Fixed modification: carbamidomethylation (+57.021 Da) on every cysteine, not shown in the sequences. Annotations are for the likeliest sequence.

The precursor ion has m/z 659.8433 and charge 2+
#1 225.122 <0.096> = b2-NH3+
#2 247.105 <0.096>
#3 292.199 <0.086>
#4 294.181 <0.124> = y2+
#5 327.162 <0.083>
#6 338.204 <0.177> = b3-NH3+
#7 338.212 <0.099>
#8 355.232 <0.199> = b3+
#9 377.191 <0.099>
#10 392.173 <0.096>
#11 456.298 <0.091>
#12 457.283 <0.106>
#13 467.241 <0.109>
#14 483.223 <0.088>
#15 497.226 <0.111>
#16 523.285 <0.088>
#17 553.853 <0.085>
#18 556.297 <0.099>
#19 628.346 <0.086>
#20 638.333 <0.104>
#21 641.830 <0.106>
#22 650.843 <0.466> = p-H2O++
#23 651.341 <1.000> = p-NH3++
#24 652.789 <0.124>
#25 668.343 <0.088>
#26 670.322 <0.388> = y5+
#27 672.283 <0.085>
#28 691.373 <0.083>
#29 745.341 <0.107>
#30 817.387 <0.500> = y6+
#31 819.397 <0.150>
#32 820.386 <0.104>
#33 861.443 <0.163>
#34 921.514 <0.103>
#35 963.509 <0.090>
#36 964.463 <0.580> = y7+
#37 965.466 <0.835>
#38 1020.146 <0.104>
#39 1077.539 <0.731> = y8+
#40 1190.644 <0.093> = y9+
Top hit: QLLFFDNFFK
Confidence in the match: 0.99
Alternatives: none
Theoretical neutral mass: 1317.6758 Da
Matched intensity: 54%
Backbone bonds with an ion: 6 of 9
Organism: Flavobacterium johnsoniae
Measured neutral mass: 1317.672 Da
Residues the ladder does not order: D6-F8, F9-K10

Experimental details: The sample under study is from Flavobacterium johnsoniae. Digestion protease: trypsin. These spectra were measured on timsTOF Pro.